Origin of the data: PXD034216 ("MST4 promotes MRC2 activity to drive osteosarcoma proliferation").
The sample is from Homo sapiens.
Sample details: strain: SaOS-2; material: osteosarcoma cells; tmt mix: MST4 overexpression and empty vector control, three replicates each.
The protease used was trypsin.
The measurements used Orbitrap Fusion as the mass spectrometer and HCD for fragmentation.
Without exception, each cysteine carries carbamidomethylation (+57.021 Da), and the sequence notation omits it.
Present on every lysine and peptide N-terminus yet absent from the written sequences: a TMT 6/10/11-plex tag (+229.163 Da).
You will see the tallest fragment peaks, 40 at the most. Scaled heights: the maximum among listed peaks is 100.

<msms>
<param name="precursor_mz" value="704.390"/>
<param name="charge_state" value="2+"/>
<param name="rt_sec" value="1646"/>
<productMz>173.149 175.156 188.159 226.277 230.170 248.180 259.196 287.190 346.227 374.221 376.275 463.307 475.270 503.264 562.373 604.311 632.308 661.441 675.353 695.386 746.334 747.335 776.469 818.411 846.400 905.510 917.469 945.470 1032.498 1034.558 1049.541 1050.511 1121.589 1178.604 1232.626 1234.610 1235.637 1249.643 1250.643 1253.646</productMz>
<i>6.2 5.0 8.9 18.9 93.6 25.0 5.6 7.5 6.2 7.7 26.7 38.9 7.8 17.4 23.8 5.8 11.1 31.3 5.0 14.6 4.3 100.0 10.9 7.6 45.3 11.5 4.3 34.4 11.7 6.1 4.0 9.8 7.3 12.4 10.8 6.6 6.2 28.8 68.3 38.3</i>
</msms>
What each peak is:
y1 +K: 376.28
y2 +S: 463.31
y3 +V: 562.37
y4 +V: 661.44
y5 +D: 776.47
y6 +E: 905.51
y7 +E: 1034.56
y8 +S: 1121.59
b1 +G: 287.19
b2 +S: 374.22
b3 +E: 503.26
b4 +E: 632.31
b5 +D: 747.34
b6 +V: 846.40
b7 +V: 945.47
b8 +S: 1032.50
a1: 259.20
a2: 346.23
a3: 475.27
a4: 604.31
a6: 818.41
a7: 917.47
precursor-H2O++: 695.39
whole tag: 230.17
Candidate: GSEEDVVSK (0.99)
Modified residues: only the fixed ones; Calculated mass: 1406.7659 Da; Species: Homo sapiens; Neutral mass: 1406.765 Da; Stretches of unproven order: none